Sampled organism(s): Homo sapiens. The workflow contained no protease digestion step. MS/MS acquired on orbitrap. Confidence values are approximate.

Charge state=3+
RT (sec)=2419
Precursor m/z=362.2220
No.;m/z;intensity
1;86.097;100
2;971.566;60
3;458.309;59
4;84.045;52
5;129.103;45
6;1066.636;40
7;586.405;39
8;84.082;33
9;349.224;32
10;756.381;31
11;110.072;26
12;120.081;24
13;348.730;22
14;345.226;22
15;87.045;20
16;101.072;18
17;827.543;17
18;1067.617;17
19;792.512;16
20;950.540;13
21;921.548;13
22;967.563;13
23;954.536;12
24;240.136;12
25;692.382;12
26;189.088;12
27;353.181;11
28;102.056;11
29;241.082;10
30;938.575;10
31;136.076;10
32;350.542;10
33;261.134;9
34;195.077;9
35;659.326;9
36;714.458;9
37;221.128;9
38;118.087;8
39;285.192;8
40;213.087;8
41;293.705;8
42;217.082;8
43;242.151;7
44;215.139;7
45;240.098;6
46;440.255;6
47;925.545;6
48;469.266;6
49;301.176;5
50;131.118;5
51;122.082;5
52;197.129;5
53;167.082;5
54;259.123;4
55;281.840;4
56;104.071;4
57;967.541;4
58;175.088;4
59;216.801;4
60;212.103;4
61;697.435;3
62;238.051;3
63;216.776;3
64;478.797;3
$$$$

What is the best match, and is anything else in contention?
QELQKLRAV - 99%

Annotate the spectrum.
86.10 L/I immonium | 458.31 y4 | 84.05 E-H2O immonium | 586.41 y5 | 84.08 K-NH3 immonium | 349.22 y6-NH3 2+ | 345.23 y3 | 101.07 a1 | 827.54 y7 | 950.54 b8-NH3 | 967.56 b8 | 353.18 b3-H2O | 102.06 E immonium | 241.08 b2-NH3 | 938.58 y8-H2O | 714.46 y6 | 118.09 y1 | 285.19 y5-NH3 2+ | 293.71 y5 2+ | 240.10 b2-H2O | 440.26 b7-NH3 2+ | 697.44 y6-NH3 | 478.80 y8 2+

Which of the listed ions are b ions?
b8.

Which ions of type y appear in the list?
y1, y3, y4, y5, y6, y7 and y8.

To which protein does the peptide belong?
Protein FAM193A (FAM193A, P78312), residues 925 to 933.